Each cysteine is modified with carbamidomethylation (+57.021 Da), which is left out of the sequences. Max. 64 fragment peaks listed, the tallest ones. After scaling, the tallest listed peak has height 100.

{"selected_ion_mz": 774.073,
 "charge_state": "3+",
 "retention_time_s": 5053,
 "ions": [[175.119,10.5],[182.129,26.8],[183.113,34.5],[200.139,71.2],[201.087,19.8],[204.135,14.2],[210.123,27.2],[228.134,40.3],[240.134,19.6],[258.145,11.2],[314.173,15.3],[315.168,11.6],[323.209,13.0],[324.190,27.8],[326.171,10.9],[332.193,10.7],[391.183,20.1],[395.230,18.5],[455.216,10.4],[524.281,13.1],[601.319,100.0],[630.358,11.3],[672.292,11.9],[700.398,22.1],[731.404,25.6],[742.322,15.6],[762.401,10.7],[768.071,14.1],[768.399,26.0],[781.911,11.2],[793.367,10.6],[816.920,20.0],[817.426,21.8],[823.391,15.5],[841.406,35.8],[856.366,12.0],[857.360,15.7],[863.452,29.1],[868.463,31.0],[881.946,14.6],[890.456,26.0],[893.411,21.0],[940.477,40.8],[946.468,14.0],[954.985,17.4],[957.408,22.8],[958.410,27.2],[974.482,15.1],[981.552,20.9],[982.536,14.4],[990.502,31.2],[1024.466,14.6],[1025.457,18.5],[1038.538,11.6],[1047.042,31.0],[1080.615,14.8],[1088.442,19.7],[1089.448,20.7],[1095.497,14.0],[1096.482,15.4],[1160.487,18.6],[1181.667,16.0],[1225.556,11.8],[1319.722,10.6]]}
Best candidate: QVIAEFANEHTVIHTANLQGK
ID confidence: 99%
Modified residues: none; Protein: Cytidine deaminase (B9G79_07005, A0A1Z3N7B8); Residues: 94-114; Species: Bdellovibrio bacteriovorus; Order taken from the database: Q1-V2, A7-H10, A16-L18, G20-K21
Peaks accounted for: {"a2": 200.139, "internal-AE": 201.087, "y2": 204.135, "b2-H2O": 210.123, "b2": 228.134, "internal-IAE": 314.173, "y3-NH3": 315.168, "b3-H2O": 323.209, "b3-NH3": 324.190, "y3": 332.193, "b4-NH3": 395.230, "y6": 630.358, "y7": 731.404, "precursor-H2O 3+": 768.071, "precursor-NH3 3+": 768.399, "y15 2+": 816.920, "y15 2+ isotope": 817.426, "y8": 868.463, "y16-NH3 2+": 881.946, "y16 2+": 890.456, "y17-NH3 2+": 946.468, "y17 2+": 954.985, "y9": 981.552, "y18 2+": 990.502, "y19-NH3 2+": 1038.538, "y19 2+": 1047.042, "y10": 1080.615, "y11": 1181.667}
Looks chimeric with: VVHTSTSEVYGTAQYVPIDEK, charge 3, m/z 775.05; its peaks: y3 391.183, b5 524.281, y5 601.319, b8 841.406, y7 863.452, b9 940.477

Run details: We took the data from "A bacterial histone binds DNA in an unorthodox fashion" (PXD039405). Experimental condition: organism: Bdellovibrio bacteriovorus; material: cells; extract: whole cell extract; method: Q Exactive, HCD, 120 min gradient. For digestion, trypsin was used. The fragmentation method was HCD.